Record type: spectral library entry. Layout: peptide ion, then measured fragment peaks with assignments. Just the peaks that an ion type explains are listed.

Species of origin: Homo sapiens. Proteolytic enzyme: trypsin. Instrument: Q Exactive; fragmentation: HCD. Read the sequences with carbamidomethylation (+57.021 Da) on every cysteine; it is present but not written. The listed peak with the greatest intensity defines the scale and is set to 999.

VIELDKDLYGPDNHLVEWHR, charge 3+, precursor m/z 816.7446
185.164 999 <a2>, 110.071 742 <imm. H>
213.159 485 <b2>, 175.119 481 <y1>
726.367 430 <y5>, 839.450 346 <y6>
498.256 252 <y3>, 627.299 244 <y4>
136.076 218 <imm. Y>, 342.202 217 <b3>
1359.656 213 <y11>, 215.139 172 <internal IE-CO>
680.329 157 <y11++>, 1090.558 149 <y8>
243.133 142 <internal IE>, 244.129 139 <internal DK>
976.506 124 <y7>, 1118.547 116 <y18++>
312.179 115 <y2>, 761.858 92 <y12++>
939.965 87 <y15++>, 746.360 86 <y18+++ isotope>
295.150 86 <y2-NH3>, 813.430 85 <b7>
997.477 84 <y16++>, 201.123 84 <internal LD-CO>
158.092 84 <y1-NH3>, 811.074 84 <parent-NH3+++>
1302.632 83 <y10>, 472.240 82 <internal LDKD>
545.777 81 <y8++>, 359.157 81 <internal DKD>
1522.724 79 <y12>, 651.819 72 <y10++>
252.109 70 <internal NH>, 488.758 69 <y7++>
875.920 66 <y14++>, 805.402 65 <b14++>
1110.032 63 <y18-NH3++>, 159.091 55 <imm. W>
746.032 53 <y18+++>, 225.122 53 <internal IE-H2O>
229.117 53 <internal LD>, 481.229 52 <y3-NH3>
1054.028 52 <y17++>, 213.087 50 <internal PD>
671.821 50 <y11-NH3++>, 324.145 44 <internal WH>
Match probability: 99%